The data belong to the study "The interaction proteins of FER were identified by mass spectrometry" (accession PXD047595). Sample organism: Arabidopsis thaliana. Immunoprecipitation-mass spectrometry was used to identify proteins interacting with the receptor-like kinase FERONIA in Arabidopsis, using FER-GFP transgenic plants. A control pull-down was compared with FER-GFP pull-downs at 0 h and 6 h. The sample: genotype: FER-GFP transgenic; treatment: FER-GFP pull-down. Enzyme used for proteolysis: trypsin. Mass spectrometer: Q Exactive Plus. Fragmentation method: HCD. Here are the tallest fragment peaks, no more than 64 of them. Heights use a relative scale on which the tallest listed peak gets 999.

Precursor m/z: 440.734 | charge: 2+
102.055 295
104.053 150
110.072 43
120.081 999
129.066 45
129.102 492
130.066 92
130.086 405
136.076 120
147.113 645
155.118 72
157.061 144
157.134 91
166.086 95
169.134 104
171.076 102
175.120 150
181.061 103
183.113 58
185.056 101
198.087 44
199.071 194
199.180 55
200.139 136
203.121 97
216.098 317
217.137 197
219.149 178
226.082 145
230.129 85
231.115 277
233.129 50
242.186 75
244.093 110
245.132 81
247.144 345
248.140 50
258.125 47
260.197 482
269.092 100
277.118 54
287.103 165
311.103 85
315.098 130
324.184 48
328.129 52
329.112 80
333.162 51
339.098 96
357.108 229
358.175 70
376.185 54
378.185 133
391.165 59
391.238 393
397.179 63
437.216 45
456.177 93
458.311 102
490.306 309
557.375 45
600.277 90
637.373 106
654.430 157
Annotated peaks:
120.081	imm F
147.113	y1
129.102	y1-H2O
260.197	y2
130.086	y1-NH3
391.238	y3
247.144	internal FV
216.098	a2
490.306	y4
102.055	imm E
231.115	internal VM
217.137	internal ML-CO
219.149	internal FV-CO
104.053	imm M
226.082	b2-H2O
378.185	internal FVM
244.093	b2
637.373	y5
203.121	internal VM-CO
245.132	internal ML
242.186	y2-H2O
358.175	internal EFV-H2O
391.165	b3
376.185	internal EFV
277.118	internal EF
Proposed peptide: NEFVMLK
Estimated confidence: secure, 98%
Other possibilities: none close
Chemical formula: C40H65N9O11S; Monoisotopic mass: 879.4524 Da; Explained intensity: 64%; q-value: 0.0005; Organism: Homo sapiens; Observed mass: 879.453 Da; Peptide ends: one end was not made by the enzyme; Residues whose order the peaks leave open: N1-E2